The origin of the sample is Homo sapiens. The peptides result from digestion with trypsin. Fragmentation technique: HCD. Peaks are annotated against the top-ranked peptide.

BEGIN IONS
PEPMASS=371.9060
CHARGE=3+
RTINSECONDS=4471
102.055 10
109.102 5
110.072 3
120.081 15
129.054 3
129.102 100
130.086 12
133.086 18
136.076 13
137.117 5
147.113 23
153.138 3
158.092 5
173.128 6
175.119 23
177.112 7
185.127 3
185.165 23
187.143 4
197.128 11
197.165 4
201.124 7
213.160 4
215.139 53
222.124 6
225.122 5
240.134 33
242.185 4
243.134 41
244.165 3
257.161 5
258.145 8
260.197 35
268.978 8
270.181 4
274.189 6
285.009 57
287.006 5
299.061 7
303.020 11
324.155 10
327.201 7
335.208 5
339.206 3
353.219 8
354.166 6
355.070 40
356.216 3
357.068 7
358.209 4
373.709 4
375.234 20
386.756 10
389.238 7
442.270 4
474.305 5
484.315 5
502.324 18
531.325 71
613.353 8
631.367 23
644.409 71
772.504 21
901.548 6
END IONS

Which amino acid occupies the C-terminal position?
R, arginine.

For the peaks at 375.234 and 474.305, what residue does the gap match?
That is a gap of 99.071, so it matches valine (V) (residue mass 99.068).

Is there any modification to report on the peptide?
The answer is no.

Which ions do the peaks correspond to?
| m/z | ion |
|---|---|
| 102.06 | Imm-E |
| 158.09 | y1-17 |
| 175.12 | y1 |
| 185.17 | a2 |
| 213.16 | b2 |
| 240.13 | internal GVT-18 |
| 257.16 | y2-17 |
| 258.15 | internal GVT |
| 270.18 | internal LGV |
| 274.19 | y2 |
| 358.21 | y3-17 |
| 375.23 | y3 |
| 386.76 | y7^2 |
| 442.27 | y8-18^2 |
| 474.31 | y4 |
| 484.32 | internal LEKL |
| 531.33 | y5 |
| 644.41 | y6 |
| 772.50 | y7 |
| 901.55 | y8 |

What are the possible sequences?
VLEKLGVTVR
P(correct): 0.99

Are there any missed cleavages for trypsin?
No cut occurred after K4, so the count is 1.

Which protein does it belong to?
Actin-related protein 2 (ACTR2, P61160), residues 385 to 394.